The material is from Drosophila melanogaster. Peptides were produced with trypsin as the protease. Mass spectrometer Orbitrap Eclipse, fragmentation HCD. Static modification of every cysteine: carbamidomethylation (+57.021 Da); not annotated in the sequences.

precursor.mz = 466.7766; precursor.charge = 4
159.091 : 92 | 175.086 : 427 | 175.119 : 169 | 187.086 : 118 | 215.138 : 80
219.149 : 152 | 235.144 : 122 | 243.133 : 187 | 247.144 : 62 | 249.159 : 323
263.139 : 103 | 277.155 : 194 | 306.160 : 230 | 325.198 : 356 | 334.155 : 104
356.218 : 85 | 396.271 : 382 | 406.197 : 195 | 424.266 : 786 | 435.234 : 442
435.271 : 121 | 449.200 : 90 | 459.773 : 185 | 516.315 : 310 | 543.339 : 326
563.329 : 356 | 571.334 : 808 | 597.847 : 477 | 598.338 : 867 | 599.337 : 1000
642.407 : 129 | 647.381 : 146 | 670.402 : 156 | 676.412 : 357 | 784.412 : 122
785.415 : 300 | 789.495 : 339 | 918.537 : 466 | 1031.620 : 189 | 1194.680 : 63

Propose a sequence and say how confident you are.
RPAVFVYLELLKPYR
Conf.: very high
Runners-up: -

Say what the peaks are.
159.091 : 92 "n/a" | 175.086 : 427 "n/a" | 175.119 : 169 "y1" | 187.086 : 118 "n/a" | 215.138 : 80 "internal-LE-CO"
219.149 : 152 "internal-VF-CO" | 235.144 : 122 "internal-VY-CO" | 243.133 : 187 "internal-LE" | 247.144 : 62 "internal-VF" | 249.159 : 323 "internal-YL-CO"
263.139 : 103 "internal-VY" | 277.155 : 194 "internal-YL" | 306.160 : 230 "n/a" | 325.198 : 356 "b3" | 334.155 : 104 "n/a"
356.218 : 85 "internal-LEL" | 396.271 : 382 "a4" | 406.197 : 195 "internal-YLE" | 424.266 : 786 "b4" | 435.234 : 442 "y3"
435.271 : 121 "n/a" | 449.200 : 90 "n/a" | 459.773 : 185 "y7^2+" | 516.315 : 310 "y8^2+" | 543.339 : 326 "a5"
563.329 : 356 "y4" | 571.334 : 808 "b5" | 597.847 : 477 "y9^2+" | 598.338 : 867 "n/a" | 599.337 : 1000 "n/a"
642.407 : 129 "a6" | 647.381 : 146 "y10^2+" | 670.402 : 156 "b6" | 676.412 : 357 "y5" | 784.412 : 122 "n/a"
785.415 : 300 "n/a" | 789.495 : 339 "y6" | 918.537 : 466 "y7" | 1031.620 : 189 "y8" | 1194.680 : 63 "y9"

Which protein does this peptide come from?
beta-mannosidase (beta-Man, Q9VMY5), residues 849 to 863.